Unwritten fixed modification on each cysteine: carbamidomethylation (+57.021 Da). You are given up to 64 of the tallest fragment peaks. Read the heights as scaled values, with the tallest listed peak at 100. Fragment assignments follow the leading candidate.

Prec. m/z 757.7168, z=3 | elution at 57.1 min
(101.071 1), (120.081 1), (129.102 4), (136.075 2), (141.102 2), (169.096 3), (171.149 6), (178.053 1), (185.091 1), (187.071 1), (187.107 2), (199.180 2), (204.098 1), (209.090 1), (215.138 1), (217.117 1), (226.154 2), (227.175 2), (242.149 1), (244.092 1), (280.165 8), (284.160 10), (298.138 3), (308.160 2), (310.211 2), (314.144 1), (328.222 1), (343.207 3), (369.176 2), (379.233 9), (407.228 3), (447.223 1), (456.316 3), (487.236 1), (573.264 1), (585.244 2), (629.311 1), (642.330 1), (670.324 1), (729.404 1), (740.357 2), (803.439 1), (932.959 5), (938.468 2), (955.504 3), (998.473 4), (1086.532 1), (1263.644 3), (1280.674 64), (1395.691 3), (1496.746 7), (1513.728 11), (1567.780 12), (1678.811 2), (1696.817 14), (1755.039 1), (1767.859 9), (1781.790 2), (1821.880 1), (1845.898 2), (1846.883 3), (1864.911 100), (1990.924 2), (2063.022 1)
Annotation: y3+ +APR at 343.207; y8+ at 955.504; y11+ +PVE at 1280.674; y12+ +D at 1395.691; y13+ +T at 1496.746; y14+ +A at 1567.780; y15+ +E at 1696.817; y16+ +A at 1767.859; y17+ +P at 1864.911; y17++ at 932.959; b2+ +[-17.0265]-QP at 209.090; b3+ +V at 308.160; b4+ +V at 407.228; y8-NH3+ at 938.468; y11-NH3+ at 1263.644; y13-NH3++ at 740.357; y15-H2O+ at 1678.811; y17-H2O+ at 1846.883; a3+ at 280.165; a4+ at 379.233; int PA-CO at 141.102; int PA at 169.096; int PAE at 298.138; int PAEA at 369.176; imm. Q at 101.071
Peptide call: [-17.0265]-QPVVPAEATDPVEQRAQEAPR - very strong
Modified residues: cyclisation to pyroglutamate on the N-terminus | Formula: C97H155N29O34 | Calculated monoisotopic mass: 2270.1291 Da | Matched intensity: 76% | Bonds covered: 11 of 20 | From protein: Cholecystokinin (Cck, P09240) | Protein positions: 21-41 | Taxon: Mus musculus

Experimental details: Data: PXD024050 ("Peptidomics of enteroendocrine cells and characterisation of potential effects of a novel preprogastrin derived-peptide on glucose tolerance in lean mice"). The sample was obtained from Mus musculus. Digestion enzyme: none used. Measured on Q Exactive.